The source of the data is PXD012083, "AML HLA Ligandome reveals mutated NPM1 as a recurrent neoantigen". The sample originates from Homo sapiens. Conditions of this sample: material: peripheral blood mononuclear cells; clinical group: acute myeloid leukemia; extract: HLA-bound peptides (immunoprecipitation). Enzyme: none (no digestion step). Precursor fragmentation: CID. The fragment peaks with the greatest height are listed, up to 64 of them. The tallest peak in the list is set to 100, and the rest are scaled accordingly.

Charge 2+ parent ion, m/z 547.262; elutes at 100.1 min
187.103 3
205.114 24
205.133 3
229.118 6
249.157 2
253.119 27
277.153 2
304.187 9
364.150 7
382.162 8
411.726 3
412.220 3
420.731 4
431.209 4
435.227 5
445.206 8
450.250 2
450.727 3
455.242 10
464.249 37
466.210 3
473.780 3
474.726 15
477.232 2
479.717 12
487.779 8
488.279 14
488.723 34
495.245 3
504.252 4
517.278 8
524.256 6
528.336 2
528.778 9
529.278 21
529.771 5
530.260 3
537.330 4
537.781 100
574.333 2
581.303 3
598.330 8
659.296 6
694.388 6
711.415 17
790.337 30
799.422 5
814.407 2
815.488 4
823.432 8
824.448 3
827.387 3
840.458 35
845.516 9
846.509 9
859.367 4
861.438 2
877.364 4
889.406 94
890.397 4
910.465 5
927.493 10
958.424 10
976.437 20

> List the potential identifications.
YMNHIMVSV, 0.99

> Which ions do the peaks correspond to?
y3 304.187
y4 435.227
b7++ 445.206
b8-H2O++ 479.717
b8++ 488.723
b5 659.296
b6 790.337
b7 889.406
b8-H2O 958.424
b8 976.437

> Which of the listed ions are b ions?
b5, b6, b7 and b8.

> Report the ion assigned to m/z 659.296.
m/z 659.296 is due to b5, that is, the first 5 residues (YMNHI), charge 1+.

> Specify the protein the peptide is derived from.
Transcription factor ETV6 (ETV6, P41212), residues 314 to 322.